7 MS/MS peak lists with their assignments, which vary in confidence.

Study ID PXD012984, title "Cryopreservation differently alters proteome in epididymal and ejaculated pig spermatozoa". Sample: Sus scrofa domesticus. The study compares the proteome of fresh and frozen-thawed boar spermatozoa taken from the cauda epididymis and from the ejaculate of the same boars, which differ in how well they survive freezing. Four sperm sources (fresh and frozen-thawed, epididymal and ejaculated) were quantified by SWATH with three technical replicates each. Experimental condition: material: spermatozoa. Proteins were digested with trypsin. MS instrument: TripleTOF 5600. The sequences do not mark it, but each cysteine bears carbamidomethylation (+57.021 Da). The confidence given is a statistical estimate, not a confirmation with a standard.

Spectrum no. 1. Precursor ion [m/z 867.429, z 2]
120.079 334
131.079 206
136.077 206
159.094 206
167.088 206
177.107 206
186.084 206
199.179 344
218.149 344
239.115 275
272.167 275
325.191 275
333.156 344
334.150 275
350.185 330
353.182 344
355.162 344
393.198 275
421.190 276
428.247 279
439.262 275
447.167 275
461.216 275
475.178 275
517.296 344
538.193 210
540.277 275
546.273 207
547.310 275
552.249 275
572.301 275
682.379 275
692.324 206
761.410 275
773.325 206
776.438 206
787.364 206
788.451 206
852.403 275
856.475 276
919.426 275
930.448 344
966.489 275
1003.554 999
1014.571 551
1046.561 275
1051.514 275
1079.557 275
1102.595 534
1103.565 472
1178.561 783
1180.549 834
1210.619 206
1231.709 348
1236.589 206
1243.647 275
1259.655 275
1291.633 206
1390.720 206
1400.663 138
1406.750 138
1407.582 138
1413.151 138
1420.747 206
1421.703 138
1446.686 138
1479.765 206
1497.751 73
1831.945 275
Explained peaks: none made
Plausible peptides: unassigned

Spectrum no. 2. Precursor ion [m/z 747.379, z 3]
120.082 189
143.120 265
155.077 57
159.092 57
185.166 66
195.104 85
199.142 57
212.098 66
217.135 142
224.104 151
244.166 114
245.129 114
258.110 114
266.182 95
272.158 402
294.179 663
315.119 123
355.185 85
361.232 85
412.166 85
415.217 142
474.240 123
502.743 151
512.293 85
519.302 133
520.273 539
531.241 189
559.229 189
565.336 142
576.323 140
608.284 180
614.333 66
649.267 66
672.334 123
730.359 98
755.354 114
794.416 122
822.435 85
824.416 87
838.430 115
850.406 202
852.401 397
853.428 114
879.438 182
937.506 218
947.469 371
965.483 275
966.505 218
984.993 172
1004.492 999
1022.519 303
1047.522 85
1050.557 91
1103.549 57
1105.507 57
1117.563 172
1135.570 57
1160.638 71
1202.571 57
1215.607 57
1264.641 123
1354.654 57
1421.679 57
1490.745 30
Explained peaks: none made
Plausible peptides: not identified

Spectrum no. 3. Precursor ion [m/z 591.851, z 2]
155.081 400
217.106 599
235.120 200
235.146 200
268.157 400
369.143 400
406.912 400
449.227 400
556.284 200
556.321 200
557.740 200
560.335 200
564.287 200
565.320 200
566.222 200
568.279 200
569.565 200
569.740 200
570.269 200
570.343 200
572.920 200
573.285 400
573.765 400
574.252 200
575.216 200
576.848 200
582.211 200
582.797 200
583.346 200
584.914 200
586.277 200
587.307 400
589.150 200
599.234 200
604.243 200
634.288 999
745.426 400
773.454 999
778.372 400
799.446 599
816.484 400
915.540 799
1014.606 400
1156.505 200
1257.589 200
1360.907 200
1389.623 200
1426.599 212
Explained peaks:
560.335: y(5)+
773.454: y(7)+ +NV
155.081: b(2)+ +GP
583.346: prec-NH3++
Plausible peptides: {"GPVRNVVKGEK": "35%"}

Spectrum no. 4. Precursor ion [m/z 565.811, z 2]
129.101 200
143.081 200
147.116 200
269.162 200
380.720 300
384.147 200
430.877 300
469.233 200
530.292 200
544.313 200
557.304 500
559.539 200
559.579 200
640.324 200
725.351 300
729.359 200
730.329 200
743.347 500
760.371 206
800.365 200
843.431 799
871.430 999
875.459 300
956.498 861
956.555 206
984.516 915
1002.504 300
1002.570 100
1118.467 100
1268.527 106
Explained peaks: none made
Plausible peptides: no reliable match

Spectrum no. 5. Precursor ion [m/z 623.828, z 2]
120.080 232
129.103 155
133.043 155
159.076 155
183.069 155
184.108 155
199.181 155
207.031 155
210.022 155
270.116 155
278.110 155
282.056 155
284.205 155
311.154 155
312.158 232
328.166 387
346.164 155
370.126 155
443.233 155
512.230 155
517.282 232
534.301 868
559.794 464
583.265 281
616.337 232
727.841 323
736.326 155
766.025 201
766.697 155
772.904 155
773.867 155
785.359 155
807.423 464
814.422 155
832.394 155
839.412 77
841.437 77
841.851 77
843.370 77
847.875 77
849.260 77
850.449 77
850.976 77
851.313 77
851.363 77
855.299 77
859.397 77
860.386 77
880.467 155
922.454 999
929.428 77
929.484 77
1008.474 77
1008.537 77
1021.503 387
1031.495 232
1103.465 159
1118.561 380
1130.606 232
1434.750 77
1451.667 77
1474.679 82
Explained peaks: none made
Plausible peptides: unidentified

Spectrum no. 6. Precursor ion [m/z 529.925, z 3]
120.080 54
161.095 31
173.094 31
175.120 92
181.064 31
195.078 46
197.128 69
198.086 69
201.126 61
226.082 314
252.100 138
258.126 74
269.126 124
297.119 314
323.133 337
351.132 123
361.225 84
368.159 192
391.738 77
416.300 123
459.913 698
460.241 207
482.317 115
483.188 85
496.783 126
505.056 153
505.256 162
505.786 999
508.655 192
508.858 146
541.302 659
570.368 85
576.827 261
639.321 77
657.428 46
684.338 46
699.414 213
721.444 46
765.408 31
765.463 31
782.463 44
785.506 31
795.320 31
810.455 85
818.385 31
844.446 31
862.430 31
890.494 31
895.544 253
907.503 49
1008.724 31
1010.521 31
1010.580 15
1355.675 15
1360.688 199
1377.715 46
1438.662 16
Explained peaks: none made
Plausible peptides: no reliable match

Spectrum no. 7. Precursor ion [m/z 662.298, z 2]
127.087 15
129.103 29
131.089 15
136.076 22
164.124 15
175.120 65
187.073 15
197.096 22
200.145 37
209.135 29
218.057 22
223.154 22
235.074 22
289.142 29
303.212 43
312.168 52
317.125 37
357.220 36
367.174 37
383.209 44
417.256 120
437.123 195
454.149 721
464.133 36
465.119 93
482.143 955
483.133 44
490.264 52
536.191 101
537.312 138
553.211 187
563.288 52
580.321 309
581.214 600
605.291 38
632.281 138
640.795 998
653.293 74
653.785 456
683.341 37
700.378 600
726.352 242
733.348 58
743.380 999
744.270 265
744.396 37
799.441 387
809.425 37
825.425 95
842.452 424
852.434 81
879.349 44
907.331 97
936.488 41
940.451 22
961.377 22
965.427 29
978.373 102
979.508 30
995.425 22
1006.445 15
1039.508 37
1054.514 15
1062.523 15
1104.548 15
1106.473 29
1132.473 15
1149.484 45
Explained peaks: none made
Plausible peptides: no reliable match